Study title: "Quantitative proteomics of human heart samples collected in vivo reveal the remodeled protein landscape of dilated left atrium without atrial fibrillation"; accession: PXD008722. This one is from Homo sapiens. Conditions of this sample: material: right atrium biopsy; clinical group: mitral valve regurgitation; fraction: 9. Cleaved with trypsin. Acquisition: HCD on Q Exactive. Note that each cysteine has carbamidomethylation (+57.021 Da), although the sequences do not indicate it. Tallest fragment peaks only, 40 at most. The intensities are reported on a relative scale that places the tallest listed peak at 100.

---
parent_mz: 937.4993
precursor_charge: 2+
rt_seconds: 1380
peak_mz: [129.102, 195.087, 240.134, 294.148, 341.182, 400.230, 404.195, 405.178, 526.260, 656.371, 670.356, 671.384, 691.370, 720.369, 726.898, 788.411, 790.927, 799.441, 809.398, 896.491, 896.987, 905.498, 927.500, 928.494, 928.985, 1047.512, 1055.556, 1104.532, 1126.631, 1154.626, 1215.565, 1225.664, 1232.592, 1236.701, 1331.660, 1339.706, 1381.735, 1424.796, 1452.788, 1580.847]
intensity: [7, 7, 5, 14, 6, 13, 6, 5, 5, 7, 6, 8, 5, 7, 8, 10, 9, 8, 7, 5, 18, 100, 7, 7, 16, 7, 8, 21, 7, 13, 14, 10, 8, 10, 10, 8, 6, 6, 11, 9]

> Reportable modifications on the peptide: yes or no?
Yes, the peptide bears oxidation on M15.

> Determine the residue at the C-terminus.
K, that is, lysine.

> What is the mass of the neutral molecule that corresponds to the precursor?
The m/z less the proton mass (1.00728), all multiplied by 2, is 1872.984 Da.

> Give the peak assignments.
  129.102 y1-H2O+
  294.148 y2+
  400.230 b3+
  404.195 y3-H2O+
  405.178 y3-NH3+
  656.371 y6-CH4SO+
  670.356 b12++
  671.384 b6+
  720.369 y6+
  726.898 b13++
  790.927 b14++
  799.441 b7+
  905.498 precursor-CH4SO++
  927.500 b8+
  928.494 precursor-H2O++
  928.985 precursor-NH3++
  1055.556 b9+
  1126.631 a10+
  1154.626 b10+
  1225.664 b11+
  1339.706 b12+
  1424.796 a13+
  1452.788 b13+
  1580.847 b14+

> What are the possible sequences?
RKDSAIQQQVANLQM[+15.9949]K - 0.99
Likely co-fragmented peptide: GTVTGQVQGPEDKVNSMK (2+, m/z 937.97): y9+ 1047.512, y10+ 1104.532, y11+ 1232.592, y12+ 1331.660